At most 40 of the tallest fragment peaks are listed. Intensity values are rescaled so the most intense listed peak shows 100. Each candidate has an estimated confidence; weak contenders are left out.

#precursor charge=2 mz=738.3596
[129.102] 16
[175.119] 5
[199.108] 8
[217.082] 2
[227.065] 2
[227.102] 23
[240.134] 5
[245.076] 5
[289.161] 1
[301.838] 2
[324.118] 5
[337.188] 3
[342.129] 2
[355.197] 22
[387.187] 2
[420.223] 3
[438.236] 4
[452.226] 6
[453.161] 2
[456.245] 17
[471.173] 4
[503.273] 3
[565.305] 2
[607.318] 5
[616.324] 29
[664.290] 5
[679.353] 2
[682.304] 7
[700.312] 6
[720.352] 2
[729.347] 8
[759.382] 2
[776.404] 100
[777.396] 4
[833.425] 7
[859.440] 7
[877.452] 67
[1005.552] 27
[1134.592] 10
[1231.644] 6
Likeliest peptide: EDPEKTPNIYNR
P(correct): 0.99
Modifications: none
Calculated monoisotopic mass: 1474.7052 Da
Precursor error: -0.4 ppm
Backbone bonds with an ion: 10 of 11
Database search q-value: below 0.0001
Protein: DNA ligase (SMACR_00082, A0A8S8ZKB7)
Location: 713-724
Observed mass: 1474.705 Da
Residues the ladder does not order: E1-D2
Peak annotations: {"175.119": "y(1)", "289.161": "y(2)", "452.226": "y(3)", "565.305": "y(4)", "679.353": "y(5)", "776.404": "y(6)", "877.452": "y(7)", "1005.552": "y(8)", "503.273": "y(8)^2", "1134.592": "y(9)", "1231.644": "y(10)", "616.324": "y(10)^2", "245.076": "b(2)", "342.129": "b(3)", "471.173": "b(4)", "700.312": "b(6)", "759.382": "y(6)-NH3", "859.440": "y(7)-H2O", "607.318": "y(10)-H2O^2", "227.065": "b(2)-H2O", "324.118": "b(3)-H2O", "453.161": "b(4)-H2O", "682.304": "b(6)-H2O", "217.082": "a(2)", "729.347": "prec-H2O^2", "199.108": "TP internal", "227.102": "PE internal", "337.188": "PEK-H2O internal", "355.197": "PEK internal", "456.245": "PEKT internal"}

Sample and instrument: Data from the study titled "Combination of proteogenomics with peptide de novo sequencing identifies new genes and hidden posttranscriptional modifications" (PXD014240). In terms of species, the sample is from Sordaria macrospora. The proteins were cleaved with trypsin.